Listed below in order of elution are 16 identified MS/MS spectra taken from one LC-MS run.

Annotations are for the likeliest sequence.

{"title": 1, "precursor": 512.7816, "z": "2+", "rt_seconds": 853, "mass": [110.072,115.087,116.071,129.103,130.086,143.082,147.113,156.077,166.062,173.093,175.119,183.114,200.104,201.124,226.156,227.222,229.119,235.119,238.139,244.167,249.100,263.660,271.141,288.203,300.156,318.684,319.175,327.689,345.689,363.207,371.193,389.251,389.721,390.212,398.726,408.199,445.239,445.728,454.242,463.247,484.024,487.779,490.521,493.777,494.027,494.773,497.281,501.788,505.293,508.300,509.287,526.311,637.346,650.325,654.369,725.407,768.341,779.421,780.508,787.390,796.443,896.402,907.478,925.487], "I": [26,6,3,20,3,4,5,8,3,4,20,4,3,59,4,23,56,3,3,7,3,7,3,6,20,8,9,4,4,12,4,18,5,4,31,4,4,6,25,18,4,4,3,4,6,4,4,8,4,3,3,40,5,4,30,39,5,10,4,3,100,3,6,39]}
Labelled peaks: 175.119 y1 | 288.203 y2 | 389.251 y3 | 526.311 y4 | 263.660 y4^2 | 654.369 y5 | 327.689 y5^2 | 725.407 y6 | 363.207 y6^2 | 796.443 y7 | 398.726 y7^2 | 925.487 y8 | 463.247 y8^2 | 229.119 b2 | 300.156 b3 | 371.193 b4 | 508.300 y4-18 | 509.287 y4-17 | 637.346 y5-17 | 318.684 y5-18^2 | 319.175 y5-17^2 | 779.421 y7-17 | 389.721 y7-18^2 | 390.212 y7-17^2 | 907.478 y8-18 | 454.242 y8-18^2 | 201.124 a2 | 115.087 AA-28 internal | 143.082 AA internal | 200.104 AQ internal | 271.141 AAQ internal | 408.199 AAQH internal | 110.072 imm. H
Interpretation: VEAAQHTLR
Reliability: almost certain, 99%
Theoretical neutral mass: 1023.5461 Da
Precursor mass error: +2.4 ppm
Intensity explained: 79%
Source protein: Ubiquitin-like modifier-activating enzyme 5 (uba5, X1WER2)
Position in protein: 124-132

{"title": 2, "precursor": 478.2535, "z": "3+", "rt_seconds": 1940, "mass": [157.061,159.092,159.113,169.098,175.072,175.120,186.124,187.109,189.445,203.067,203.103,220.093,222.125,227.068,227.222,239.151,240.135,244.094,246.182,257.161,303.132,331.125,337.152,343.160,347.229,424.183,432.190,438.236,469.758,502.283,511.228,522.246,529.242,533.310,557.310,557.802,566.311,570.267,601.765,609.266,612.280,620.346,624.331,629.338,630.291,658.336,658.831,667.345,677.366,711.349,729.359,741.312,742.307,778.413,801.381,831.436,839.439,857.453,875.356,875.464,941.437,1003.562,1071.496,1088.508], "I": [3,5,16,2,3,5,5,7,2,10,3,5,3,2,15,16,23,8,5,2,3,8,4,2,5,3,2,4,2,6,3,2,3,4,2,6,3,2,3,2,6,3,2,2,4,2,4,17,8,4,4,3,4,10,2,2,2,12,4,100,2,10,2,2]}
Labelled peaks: 246.182 y2 | 347.229 y3 | 533.310 y4 | 620.346 y5 | 677.366 y6 | 778.413 y7 | 875.464 y8 | 438.236 y8^2 | 1003.562 y9 | 502.283 y9^2 | 566.311 y10^2 | 667.345 y12^2 | 187.109 b2 | 857.453 y8-18 | 557.310 y10-18^2 | 557.802 y10-17^2 | 658.336 y12-18^2 | 658.831 y12-17^2 | 169.098 b2-18 | 159.113 a2 | 175.072 SD-28 internal | 203.067 SD internal | 244.094 DQ internal | 257.161 QK internal | 331.125 SDQ internal | 343.160 PTGS internal | 432.190 TGSW internal | 529.242 PTGSW internal | 630.291 PTGSWT internal | 159.092 imm. W
Interpretation: VSDQKPTGSWTVK
Reliability: almost certain, 99%
Theoretical neutral mass: 1431.7358 Da
Precursor mass error: +2.0 ppm
Intensity explained: 65%
Source protein: Nucleolar protein 11-like (nol11, Q4V9P9)
Position in protein: 50-62

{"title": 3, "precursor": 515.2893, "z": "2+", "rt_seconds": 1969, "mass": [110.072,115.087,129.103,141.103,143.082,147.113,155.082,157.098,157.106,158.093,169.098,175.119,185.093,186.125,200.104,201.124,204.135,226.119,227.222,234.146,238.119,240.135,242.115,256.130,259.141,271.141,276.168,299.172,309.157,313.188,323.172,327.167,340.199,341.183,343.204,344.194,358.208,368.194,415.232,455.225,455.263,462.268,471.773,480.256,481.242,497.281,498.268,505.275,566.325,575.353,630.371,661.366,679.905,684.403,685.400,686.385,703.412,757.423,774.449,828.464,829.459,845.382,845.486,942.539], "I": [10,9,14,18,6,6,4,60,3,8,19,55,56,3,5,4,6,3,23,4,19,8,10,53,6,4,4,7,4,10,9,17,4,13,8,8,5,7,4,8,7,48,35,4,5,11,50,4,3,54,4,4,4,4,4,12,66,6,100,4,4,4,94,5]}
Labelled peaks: 175.119 y1 | 276.168 y2 | 462.268 y4 | 575.353 y5 | 703.412 y6 | 774.449 y7 | 845.486 y8 | 942.539 y9 | 471.773 y9^2 | 185.093 b2 | 256.130 b3 | 327.167 b4 | 455.225 b5 | 158.093 y1-17 | 259.141 y2-17 | 358.208 y3-17 | 685.400 y6-18 | 686.385 y6-17 | 343.204 y6-18^2 | 757.423 y7-17 | 828.464 y8-17 | 238.119 b3-18 | 309.157 b4-18 | 157.098 a2 | 299.172 a4 | 115.087 AA-28 internal | 141.103 PA-28 internal | 143.082 AA internal | 169.098 PA internal | 200.104 AQ internal | 201.124 IS internal | 240.135 PAA internal | 271.141 AAQ internal | 313.188 AQI internal | 368.194 PAAQ internal
Interpretation: SPAAQISVTR
Reliability: almost certain, 99%
Theoretical neutral mass: 1028.5615 Da
Precursor mass error: +2.5 ppm
Intensity explained: 78%
Source protein: Arfaptin-1 isoform X1 (arfip1, A0AC58GU18)
Position in protein: 115-124

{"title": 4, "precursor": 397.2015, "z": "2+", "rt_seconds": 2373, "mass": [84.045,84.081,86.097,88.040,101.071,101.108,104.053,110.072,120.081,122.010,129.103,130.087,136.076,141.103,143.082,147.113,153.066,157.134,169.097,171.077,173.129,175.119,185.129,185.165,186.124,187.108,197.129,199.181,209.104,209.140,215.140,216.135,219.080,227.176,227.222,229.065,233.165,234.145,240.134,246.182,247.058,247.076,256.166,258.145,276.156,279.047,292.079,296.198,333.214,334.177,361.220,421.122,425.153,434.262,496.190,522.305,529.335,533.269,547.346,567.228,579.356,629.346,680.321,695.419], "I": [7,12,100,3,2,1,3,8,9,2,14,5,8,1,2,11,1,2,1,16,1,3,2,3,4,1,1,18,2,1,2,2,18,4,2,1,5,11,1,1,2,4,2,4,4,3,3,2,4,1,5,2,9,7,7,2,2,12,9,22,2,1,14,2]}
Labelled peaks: 147.113 y1 | 276.156 y2 | 425.153 y3 | 496.190 y4 | 567.228 y5 | 227.176 b2 | 129.103 y1-18 | 130.087 y1-17 | 258.145 y2-18 | 199.181 a2 | 143.082 AA internal | 157.134 LA-28 internal | 185.129 LA internal | 256.166 LAA internal | 279.047 C[+45.9877]E internal | 292.079 AAC[+45.9877] internal | 421.122 AAC[+45.9877]E internal | 84.045 imm. E-18 | 84.081 imm. K-17 | 86.097 imm. L/I | 101.108 imm. K
Interpretation: ILAAC[+45.9877]EK
Reliability: highly likely, 90%
Source protein: Coatomer subunit alpha (copa, Q6DRK5)
Position in protein: 1144-1150

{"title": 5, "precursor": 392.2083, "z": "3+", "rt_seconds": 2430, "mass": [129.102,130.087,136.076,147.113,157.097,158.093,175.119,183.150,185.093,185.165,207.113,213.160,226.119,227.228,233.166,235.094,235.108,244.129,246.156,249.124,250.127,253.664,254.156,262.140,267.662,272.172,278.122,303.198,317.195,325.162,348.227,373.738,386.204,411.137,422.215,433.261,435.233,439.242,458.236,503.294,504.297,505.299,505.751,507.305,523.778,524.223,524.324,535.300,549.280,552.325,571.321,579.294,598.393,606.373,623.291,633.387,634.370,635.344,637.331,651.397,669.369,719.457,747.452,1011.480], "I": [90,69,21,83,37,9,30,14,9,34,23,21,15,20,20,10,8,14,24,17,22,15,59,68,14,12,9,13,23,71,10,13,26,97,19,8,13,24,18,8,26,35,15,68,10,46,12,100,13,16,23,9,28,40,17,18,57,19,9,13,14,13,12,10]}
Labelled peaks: 147.113 y1 | 262.140 y2 | 411.137 y3 | 524.223 y4 | 623.291 y5 | 523.778 y9^2 | 439.242 b4 | 552.325 b5 | 651.397 b6 | 129.102 y1-18 | 130.087 y1-17 | 244.129 y2-18 | 325.162 b3-17 | 422.215 b4-17 | 535.300 b5-17 | 267.662 b5-18^2 | 633.387 b6-18 | 634.370 b6-17 | 317.195 b6-18^2 | 747.452 b7-17 | 373.738 b7-18^2 | 1011.480 b9-17 | 505.751 b9-18^2 | 158.093 a2 | 386.204 p-18^3 | 185.165 IV-28 internal | 213.160 IV internal
Interpretation: QGRPIVIC[+45.9877]DK
Reliability: highly likely, 90%
Source protein: Glutamine--fructose-6-phosphate aminotransferase [isomerizing] 1 isoform X1 (gfpt1, A0AC58G7W6)
Position in protein: 614-623

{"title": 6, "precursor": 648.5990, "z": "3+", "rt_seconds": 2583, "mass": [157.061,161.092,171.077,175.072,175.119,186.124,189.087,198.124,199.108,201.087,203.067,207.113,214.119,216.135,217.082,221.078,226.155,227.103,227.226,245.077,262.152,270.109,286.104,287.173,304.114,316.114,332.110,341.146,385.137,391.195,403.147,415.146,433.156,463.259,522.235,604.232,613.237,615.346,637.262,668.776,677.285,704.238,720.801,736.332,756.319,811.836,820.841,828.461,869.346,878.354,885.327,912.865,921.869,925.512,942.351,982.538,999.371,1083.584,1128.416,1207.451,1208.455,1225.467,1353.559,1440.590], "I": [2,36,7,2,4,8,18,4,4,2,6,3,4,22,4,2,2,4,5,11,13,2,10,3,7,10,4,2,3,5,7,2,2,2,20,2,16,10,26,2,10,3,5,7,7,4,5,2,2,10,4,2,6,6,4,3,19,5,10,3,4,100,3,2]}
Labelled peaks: 175.119 y1 | 262.152 y2 | 391.195 y3 | 522.235 y4 | 637.262 y5 | 736.332 y6 | 885.327 y7 | 942.351 y8 | 999.371 y9 | 1128.416 y10 | 1225.467 y11 | 613.237 y11^2 | 1353.559 y12 | 677.285 y12^2 | 1440.590 y13 | 720.801 y13^2 | 756.319 y14^2 | 820.841 y15^2 | 878.354 y16^2 | 921.869 y17^2 | 189.087 b2 | 304.114 b3 | 433.156 b4 | 1208.455 b12 | 1207.451 y11-18 | 604.232 y11-18^2 | 668.776 y12-17^2 | 811.836 y15-18^2 | 869.346 y16-18^2 | 912.865 y17-18^2 | 171.077 b2-18 | 286.104 b3-18 | 415.146 b4-18 | 161.092 a2 | 175.072 SD-28 internal | 198.124 SK-18 internal | 199.108 PE-28 internal | 201.087 EA internal | 203.067 SD internal | 216.135 SK internal | 217.082 ES internal | 226.155 KP internal | 227.103 PE internal | 245.077 DE internal | 287.173 ASK internal | 316.114 DEA internal | 332.110 SDE internal | 341.146 PEGG internal | 403.147 SDEA internal
Interpretation: TSDEASKPEGGC[+45.9877]VDMESR
Reliability: highly likely, 90%
Source protein: Speckle targeted PIP5K1A-regulated poly(A) polymerase (tut1, Q4KMD7)
Position in protein: 704-721

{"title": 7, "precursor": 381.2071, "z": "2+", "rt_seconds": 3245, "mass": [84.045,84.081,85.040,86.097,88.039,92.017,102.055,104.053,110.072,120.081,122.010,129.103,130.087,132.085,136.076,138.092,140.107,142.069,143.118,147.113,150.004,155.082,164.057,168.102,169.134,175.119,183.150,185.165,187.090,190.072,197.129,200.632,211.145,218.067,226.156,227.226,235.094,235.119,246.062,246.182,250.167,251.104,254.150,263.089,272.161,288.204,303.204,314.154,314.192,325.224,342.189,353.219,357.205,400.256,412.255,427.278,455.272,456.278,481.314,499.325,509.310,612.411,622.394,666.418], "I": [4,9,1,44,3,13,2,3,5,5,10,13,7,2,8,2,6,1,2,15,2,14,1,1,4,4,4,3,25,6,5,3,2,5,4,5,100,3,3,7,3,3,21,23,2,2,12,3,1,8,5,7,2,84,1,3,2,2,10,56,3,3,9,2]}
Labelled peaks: 147.113 y1 | 246.182 y2 | 303.204 y3 | 400.256 y4 | 200.632 y4^2 | 499.325 y5 | 250.167 y5^2 | 612.411 y6 | 263.089 b2 | 129.103 y1-18 | 130.087 y1-17 | 122.010 a1 | 235.094 a2 | 155.082 PG internal | 169.134 VP-28 internal | 197.129 VP internal | 254.150 VPG internal | 353.219 VPGV internal | 84.081 imm. K-17 | 86.097 imm. L/I
Interpretation: C[+45.9877]IVPGVK
Reliability: highly likely, 90%

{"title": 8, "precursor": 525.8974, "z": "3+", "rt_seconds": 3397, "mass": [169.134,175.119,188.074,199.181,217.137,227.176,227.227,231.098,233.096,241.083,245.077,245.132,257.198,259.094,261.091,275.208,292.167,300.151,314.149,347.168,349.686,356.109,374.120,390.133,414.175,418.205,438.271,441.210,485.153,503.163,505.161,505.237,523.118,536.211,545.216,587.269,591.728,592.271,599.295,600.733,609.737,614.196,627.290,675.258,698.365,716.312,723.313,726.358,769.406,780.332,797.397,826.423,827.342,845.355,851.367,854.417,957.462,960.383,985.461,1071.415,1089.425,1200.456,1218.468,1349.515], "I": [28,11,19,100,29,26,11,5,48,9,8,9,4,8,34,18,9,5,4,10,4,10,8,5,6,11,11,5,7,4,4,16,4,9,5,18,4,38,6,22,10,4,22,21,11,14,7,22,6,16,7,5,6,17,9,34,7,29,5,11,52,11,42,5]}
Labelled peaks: 275.208 y2 | 438.271 y3 | 587.269 y4 | 716.312 y5 | 845.355 y6 | 960.383 y7 | 1089.425 y8 | 545.216 y8^2 | 1218.468 y9 | 609.737 y9^2 | 1349.515 y10 | 675.258 y10^2 | 227.176 b2 | 257.198 y2-18 | 827.342 y6-18 | 414.175 y6-18^2 | 1071.415 y8-18 | 536.211 y8-18^2 | 1200.456 y9-18 | 600.733 y9-18^2 | 199.181 a2 | 217.137 LM-28 internal | 231.098 EE-28 internal | 233.096 ME-28 internal | 241.083 EE-18 internal | 245.077 ED internal | 245.132 LM internal | 259.094 EE internal | 261.091 ME internal | 292.167 YK internal | 356.109 EED-18 internal | 374.120 EED internal | 390.133 MEE internal | 503.163 EEDE internal | 505.161 MEED internal | 523.118 DEEC[+45.9877] internal
Interpretation: LLMEEDEEC[+45.9877]YKK
Reliability: highly likely, 90%
Source protein: Large ribosomal subunit protein uL18 (rpl5b, Q6IQB1)
Position in protein: 210-221

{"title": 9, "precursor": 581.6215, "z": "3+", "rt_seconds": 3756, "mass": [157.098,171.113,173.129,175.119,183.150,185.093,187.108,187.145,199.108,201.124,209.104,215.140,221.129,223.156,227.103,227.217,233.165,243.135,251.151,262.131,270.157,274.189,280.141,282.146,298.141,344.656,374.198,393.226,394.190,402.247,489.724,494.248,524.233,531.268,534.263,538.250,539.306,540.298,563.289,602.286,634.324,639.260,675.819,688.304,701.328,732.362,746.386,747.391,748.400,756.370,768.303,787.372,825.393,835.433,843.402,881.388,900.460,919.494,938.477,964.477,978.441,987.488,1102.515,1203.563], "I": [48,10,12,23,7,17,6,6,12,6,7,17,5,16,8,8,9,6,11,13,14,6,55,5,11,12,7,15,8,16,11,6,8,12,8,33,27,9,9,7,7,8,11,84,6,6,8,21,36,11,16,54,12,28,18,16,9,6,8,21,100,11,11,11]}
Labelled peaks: 175.119 y1 | 274.189 y2 | 402.247 y3 | 539.306 y4 | 270.157 y4^2 | 688.304 y5 | 344.656 y5^2 | 787.372 y6 | 394.190 y6^2 | 900.460 y7 | 987.488 y8 | 494.248 y8^2 | 1102.515 y9 | 1203.563 y10 | 602.286 y10^2 | 675.819 y11^2 | 732.362 y12^2 | 534.263 y13^3 | 280.141 b3 | 393.226 b4 | 540.298 b5 | 756.370 b7 | 843.402 b8 | 262.131 b3-18 | 825.393 b8-18 | 938.477 b9-18 | 173.129 SL-28 internal | 201.124 SL internal | 209.104 AH internal | 223.156 HI-28 internal | 251.151 HI internal
Interpretation: AAHIFTDSLVC[+45.9877]HQVR
Reliability: highly likely, 90%
Source protein: Unconventional myosin-Ib (myo1b, A0A8M1RIU5)
Position in protein: 600-614

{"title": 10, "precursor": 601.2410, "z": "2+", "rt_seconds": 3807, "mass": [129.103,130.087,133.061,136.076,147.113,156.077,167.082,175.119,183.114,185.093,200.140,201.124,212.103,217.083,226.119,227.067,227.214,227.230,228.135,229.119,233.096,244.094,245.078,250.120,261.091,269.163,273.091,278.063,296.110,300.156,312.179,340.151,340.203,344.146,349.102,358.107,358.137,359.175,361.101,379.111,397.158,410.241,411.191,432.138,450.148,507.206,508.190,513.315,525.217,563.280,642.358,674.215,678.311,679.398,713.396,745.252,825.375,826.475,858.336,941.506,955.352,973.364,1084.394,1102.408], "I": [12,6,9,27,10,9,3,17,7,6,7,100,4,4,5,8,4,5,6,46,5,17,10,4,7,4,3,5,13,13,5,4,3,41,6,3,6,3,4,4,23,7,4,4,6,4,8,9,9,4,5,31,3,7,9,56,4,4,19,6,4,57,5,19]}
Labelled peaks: 147.113 y1 | 296.110 y2 | 397.158 y3 | 525.217 y4 | 674.215 y5 | 745.252 y6 | 858.336 y7 | 973.364 y8 | 1102.408 y9 | 229.119 b2 | 344.146 b3 | 129.103 y1-18 | 130.087 y1-17 | 507.206 y4-18 | 508.190 y4-17 | 955.352 y8-18 | 1084.394 y9-18 | 201.124 a2 | 217.083 ED-28 internal | 227.067 ED-18 internal | 245.078 ED internal | 278.063 C[+45.9877]Q internal | 300.156 DIA internal | 349.102 AC[+45.9877]Q internal | 361.101 C[+45.9877]QT-18 internal | 379.111 C[+45.9877]QT internal | 450.148 AC[+45.9877]QT internal
Interpretation: VEDIAC[+45.9877]QTC[+45.9877]K
Reliability: highly likely, 90%
Source protein: Zygote arrest protein 1 (zar1, Q7T3T8)
Position in protein: 276-285

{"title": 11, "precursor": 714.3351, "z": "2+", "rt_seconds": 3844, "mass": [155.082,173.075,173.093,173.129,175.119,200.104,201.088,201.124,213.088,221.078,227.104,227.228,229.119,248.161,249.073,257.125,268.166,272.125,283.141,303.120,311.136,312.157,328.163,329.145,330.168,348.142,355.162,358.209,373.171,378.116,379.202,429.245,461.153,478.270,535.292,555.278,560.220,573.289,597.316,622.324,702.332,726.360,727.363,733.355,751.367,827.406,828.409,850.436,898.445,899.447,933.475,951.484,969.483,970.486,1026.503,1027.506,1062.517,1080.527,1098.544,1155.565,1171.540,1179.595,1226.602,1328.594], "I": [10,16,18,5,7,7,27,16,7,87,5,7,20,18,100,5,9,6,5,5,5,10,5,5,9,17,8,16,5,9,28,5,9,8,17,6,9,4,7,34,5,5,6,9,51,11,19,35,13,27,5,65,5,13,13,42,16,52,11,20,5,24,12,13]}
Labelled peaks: 248.161 y2 | 379.202 y3 | 478.270 y4 | 535.292 y5 | 622.324 y6 | 751.367 y7 | 850.436 y8 | 951.484 y9 | 1080.527 y10 | 1179.595 y11 | 1328.594 y12 | 249.073 b2 | 348.142 b3 | 733.355 y7-18 | 933.475 y9-18 | 1062.517 y10-18 | 560.220 b5-18 | 221.078 a2 | 173.129 TV-28 internal | 201.124 TV internal | 229.119 VE internal | 312.157 VET-18 internal | 330.168 VET internal | 373.171 VESG internal | 378.116 C[+45.9877]VE internal
Interpretation: VC[+45.9877]VETVESGVMTK
Reliability: highly likely, 90%
Source protein: Isocitrate dehydrogenase [NADP] (idh2, Q7ZUP6)
Position in protein: 399-411
Probably mixed in: AEAGAGAATEFQFR (2+, m/z 713.34): 175.119 y1 | 201.088 b2 | 272.125 b3 | 329.145 b4 | 597.316 y4 | 726.360 y5 | 827.406 y6 | 898.445 y7 | 969.483 y8 | 1026.503 y9

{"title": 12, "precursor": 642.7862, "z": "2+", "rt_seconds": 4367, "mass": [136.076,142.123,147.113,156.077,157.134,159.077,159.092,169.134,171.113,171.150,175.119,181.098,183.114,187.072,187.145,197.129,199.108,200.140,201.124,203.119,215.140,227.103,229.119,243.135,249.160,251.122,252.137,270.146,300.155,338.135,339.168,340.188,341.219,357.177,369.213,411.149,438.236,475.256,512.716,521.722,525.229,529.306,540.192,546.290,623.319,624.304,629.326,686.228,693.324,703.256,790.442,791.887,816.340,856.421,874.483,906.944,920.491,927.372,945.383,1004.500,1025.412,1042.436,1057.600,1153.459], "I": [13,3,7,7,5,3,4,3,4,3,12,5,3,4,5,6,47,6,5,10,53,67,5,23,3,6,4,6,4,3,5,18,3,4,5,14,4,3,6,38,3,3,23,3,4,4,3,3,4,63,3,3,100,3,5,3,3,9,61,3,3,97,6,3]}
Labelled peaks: 175.119 y1 | 411.149 y3 | 540.192 y4 | 703.256 y5 | 816.340 y6 | 945.383 y7 | 1042.436 y8 | 521.722 y8^2 | 243.135 b2 | 340.188 b3 | 686.228 y5-17 | 927.372 y7-18 | 1025.412 y8-17 | 512.716 y8-18^2 | 1153.459 y9-18 | 215.140 a2 | 199.108 EP-28 internal | 227.103 EP internal | 136.076 imm. Y
Interpretation: LEPELYESC[+45.9877]R
Reliability: highly likely, 90%
Source protein: Golgi apparatus protein 1 (glg1a, A0A8M1PU45)
Position in protein: 788-797

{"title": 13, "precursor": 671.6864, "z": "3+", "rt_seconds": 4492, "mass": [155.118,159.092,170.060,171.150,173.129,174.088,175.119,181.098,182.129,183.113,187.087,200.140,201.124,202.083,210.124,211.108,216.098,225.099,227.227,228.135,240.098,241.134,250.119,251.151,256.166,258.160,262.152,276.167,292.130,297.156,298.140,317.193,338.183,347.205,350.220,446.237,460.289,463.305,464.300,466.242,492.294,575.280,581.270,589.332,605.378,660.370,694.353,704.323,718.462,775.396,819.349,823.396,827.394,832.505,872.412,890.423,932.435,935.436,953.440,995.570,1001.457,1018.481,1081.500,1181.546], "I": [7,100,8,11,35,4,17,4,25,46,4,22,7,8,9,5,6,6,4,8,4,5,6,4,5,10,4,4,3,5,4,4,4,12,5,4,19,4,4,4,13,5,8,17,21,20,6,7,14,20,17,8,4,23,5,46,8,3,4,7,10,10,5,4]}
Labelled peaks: 175.119 y1 | 276.167 y2 | 347.205 y3 | 460.289 y4 | 589.332 y5 | 660.370 y6 | 775.396 y7 | 890.423 y8 | 1018.481 y9 | 1181.546 y10 | 256.166 b3 | 492.294 b5 | 605.378 b6 | 718.462 b7 | 832.505 b8 | 995.570 b9 | 872.412 y8-18 | 1001.457 y9-17 | 464.300 a5 | 350.220 IVH internal | 463.305 IVHL internal
Interpretation: AAIVHLINYQDDAELATR
Reliability: almost certain, 99%
Theoretical neutral mass: 2012.0327 Da
Precursor mass error: +2.3 ppm
Intensity explained: 38%
Source protein: Junction plakoglobin a (jupa, Q9PVF7)
Position in protein: 114-131

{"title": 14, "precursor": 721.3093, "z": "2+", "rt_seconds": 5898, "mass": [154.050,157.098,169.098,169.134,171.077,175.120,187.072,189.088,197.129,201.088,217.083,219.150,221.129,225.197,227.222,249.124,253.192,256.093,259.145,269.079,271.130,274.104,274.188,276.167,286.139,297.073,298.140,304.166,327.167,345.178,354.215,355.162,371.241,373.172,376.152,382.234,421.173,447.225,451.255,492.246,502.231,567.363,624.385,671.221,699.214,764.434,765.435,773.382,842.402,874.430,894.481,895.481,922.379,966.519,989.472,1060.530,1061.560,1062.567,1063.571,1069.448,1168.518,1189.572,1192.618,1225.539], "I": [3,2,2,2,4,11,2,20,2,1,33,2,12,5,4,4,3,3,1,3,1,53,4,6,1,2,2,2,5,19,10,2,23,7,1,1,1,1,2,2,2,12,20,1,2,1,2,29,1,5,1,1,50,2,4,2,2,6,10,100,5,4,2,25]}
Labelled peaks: 175.120 y1 | 274.188 y2 | 371.241 y3 | 567.363 y5 | 624.385 y6 | 773.382 y7 | 922.379 y8 | 1069.448 y9 | 1168.518 y10 | 1225.539 y11 | 217.083 b2 | 274.104 b3 | 373.172 b4 | 354.215 y3-17 | 256.093 b3-18 | 355.162 b4-18 | 502.231 b5-18 | 189.088 a2 | 345.178 a4 | 157.098 GV internal | 169.134 PV-28 internal | 187.072 EG internal | 197.129 PV internal | 269.079 FC[+45.9877]-28 internal | 286.139 EGV internal | 297.073 FC[+45.9877] internal | 304.166 GVF internal
Interpretation: SEGVFC[+45.9877]C[+45.9877]GPVPVR
Reliability: highly likely, 90%
Source protein: Protein-glutamine gamma-glutamyltransferase 2 (tgm2b, Q1ECX3)
Position in protein: 357-369

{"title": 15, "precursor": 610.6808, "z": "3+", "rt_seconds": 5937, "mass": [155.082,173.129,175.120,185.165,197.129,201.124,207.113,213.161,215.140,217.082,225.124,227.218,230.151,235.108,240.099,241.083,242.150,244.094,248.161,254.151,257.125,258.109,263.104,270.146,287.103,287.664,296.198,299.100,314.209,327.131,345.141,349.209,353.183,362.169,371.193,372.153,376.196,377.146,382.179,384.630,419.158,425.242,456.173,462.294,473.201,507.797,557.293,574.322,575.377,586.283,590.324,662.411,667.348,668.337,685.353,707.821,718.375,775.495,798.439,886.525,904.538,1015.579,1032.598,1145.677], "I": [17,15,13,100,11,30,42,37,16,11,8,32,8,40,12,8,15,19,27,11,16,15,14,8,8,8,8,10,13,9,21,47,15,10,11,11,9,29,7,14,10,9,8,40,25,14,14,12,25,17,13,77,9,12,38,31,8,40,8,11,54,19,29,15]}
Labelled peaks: 248.161 y2 | 349.209 y3 | 462.294 y4 | 575.377 y5 | 662.411 y6 | 775.495 y7 | 904.538 y8 | 1032.598 y9 | 1145.677 y10 | 213.161 b2 | 314.209 b3 | 557.293 b5 | 685.353 b6 | 798.439 b7 | 230.151 y2-18 | 886.525 y8-18 | 1015.579 y9-17 | 507.797 y9-18^2 | 296.198 b3-18 | 667.348 b6-18 | 185.165 a2 | 173.129 LS-28 internal | 197.129 IT-18 internal | 201.124 LS internal | 215.140 IT internal | 217.082 TD internal | 240.099 QE-18 internal | 242.150 QL internal | 244.094 DQ internal | 257.125 QQ internal | 258.109 QE internal | 327.131 TDQ-18 internal | 345.141 TDQ internal | 353.183 LQE-18 internal | 371.193 LQE internal | 372.153 DQQ internal | 473.201 TDQQ internal
Interpretation: VITDQQLQELSILTTK
Reliability: almost certain, 99%
Theoretical neutral mass: 1829.0146 Da
Precursor mass error: +3.3 ppm
Intensity explained: 68%
Source protein: tRNA methyltransferase 10 homolog C (trmt10c, B8JM40)
Position in protein: 93-108

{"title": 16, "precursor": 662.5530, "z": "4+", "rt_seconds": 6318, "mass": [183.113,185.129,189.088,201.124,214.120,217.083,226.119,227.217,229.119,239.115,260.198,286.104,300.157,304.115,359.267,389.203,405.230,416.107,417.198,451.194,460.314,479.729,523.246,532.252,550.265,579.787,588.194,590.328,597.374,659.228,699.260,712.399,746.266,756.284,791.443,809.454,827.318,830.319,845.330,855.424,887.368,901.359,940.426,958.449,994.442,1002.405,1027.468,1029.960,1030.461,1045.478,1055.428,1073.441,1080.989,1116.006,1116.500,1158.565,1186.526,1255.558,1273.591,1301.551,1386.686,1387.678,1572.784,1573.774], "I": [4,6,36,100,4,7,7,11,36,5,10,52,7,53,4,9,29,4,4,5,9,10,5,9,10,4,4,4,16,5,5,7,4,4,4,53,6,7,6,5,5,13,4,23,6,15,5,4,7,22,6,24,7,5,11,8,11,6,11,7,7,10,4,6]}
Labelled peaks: 260.198 y2 | 359.267 y3 | 460.314 y4 | 597.374 y5 | 712.399 y6 | 809.454 y7 | 405.230 y7^2 | 958.449 y8 | 479.729 y8^2 | 1045.478 y9 | 523.246 y9^2 | 1158.565 y10 | 579.787 y10^2 | 1273.591 y11 | 1386.686 y12 | 1572.784 y14 | 855.424 y15^2 | 994.442 y17^2 | 1029.960 y18^2 | 1116.006 y20^2 | 189.088 b2 | 304.115 b3 | 417.198 b4 | 791.443 y7-18 | 1027.468 y9-18 | 286.104 b3-18 | 389.203 a4 | 183.113 LS-18 internal | 185.129 IA internal | 201.124 LS internal | 217.083 TD internal | 229.119 DI internal | 239.115 HT internal | 300.157 DIA internal | 416.107 C[+45.9877]EH internal | 451.194 PDHT internal | 550.265 PDHTV internal | 1030.461 y18^2+i | 1116.500 y20^2+i | 1387.678 y12+i
Interpretation: STDIATAC[+45.9877]EHSVLDLSC[+45.9877]PDHTVIK
Reliability: highly likely, 90%

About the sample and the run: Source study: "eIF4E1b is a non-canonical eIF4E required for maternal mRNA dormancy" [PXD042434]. Sample origin: Danio rerio. Peptides were generated by digestion with trypsin. Acquired with HCD fragmentation.